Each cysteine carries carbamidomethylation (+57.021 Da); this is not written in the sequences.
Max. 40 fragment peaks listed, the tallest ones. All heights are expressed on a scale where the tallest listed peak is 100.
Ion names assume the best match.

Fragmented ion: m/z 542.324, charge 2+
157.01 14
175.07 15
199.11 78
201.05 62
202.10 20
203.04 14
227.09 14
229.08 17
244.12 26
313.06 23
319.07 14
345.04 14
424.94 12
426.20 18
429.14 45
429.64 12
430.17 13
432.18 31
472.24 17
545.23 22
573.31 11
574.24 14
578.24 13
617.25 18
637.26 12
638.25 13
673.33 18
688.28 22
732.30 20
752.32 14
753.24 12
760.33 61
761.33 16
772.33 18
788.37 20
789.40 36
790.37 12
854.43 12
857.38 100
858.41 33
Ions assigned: 244.12 -> y2, 345.04 -> y3, 432.18 -> y4, 545.23 -> y5, 673.33 -> y6, 760.33 -> y7, 857.38 -> y8, 429.14 -> y8 2+, 227.09 -> b2, 199.11 -> a2, 761.33 -> y7 13C, 858.41 -> y8 13C
Possible sequences:
- IIPSQISTPK	0.99
Chemical formula: C49H86N12O15; Calculated monoisotopic mass: 1082.6336 Da; Intensity explained: 48%; Bond coverage: 7 of 9; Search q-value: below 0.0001; From protein: Sulfite reductase [ferredoxin] (Tery_3544, Q10YP3); Residues: 2-11; Precursor neutral mass: 1082.633 Da; Residues the ladder does not order: P9-K10

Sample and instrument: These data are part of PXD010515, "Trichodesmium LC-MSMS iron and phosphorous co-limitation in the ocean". The analysed material came from Trichodesmium erythraeum IMS101. The sample: strain: IMS101. The proteins were cleaved with trypsin. The experiment used Orbitrap Fusion as its mass spectrometer. Low-resolution MS/MS; allow 0.5 m/z on fragment masses.